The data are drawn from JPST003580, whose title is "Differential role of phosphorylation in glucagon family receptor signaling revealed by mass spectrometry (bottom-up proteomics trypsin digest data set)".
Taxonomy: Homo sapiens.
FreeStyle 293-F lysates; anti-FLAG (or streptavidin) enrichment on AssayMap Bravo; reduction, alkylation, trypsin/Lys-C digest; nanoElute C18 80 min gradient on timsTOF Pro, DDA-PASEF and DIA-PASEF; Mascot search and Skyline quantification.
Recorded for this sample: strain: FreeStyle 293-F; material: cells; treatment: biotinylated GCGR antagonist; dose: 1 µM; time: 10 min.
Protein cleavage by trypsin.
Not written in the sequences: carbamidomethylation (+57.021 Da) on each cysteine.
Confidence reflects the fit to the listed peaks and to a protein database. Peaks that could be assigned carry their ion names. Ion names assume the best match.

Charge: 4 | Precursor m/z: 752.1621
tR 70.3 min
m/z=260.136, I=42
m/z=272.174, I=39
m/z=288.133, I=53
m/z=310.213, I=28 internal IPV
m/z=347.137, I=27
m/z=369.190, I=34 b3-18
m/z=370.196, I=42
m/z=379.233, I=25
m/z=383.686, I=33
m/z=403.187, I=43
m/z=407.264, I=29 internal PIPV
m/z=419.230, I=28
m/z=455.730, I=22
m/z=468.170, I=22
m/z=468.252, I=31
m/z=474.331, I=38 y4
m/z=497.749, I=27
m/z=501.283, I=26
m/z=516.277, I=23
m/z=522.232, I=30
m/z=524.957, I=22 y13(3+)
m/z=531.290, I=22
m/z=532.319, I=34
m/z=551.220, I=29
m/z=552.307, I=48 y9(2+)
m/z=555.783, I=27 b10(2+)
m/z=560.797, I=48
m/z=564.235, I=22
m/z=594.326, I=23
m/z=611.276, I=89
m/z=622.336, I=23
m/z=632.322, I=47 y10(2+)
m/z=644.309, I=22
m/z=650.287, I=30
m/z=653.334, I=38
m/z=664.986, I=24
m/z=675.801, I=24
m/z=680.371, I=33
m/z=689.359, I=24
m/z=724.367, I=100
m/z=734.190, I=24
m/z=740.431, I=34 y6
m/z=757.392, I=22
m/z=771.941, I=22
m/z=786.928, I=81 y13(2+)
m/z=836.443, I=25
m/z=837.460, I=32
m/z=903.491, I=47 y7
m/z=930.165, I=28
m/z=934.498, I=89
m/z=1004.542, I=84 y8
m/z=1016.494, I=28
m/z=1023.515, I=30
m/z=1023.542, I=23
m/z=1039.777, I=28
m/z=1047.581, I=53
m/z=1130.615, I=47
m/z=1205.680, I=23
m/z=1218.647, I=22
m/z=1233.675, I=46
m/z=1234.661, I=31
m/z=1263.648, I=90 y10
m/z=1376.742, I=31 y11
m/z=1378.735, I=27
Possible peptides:
  VTWLAETTHALPIPVICVTYEHLITK (90%)
PTMs: only the fixed ones | Formula: C140H221N33O38S | Precursor error: +3.2 ppm | Explained intensity: 27% | From protein: Bifunctional glutamate/proline--tRNA ligase (EPRS1, P07814) | Observed mass: 3004.619 Da | Residues the ladder does not order: V1-A10, L11-I13, P14-V15, E21-H22, L23-K26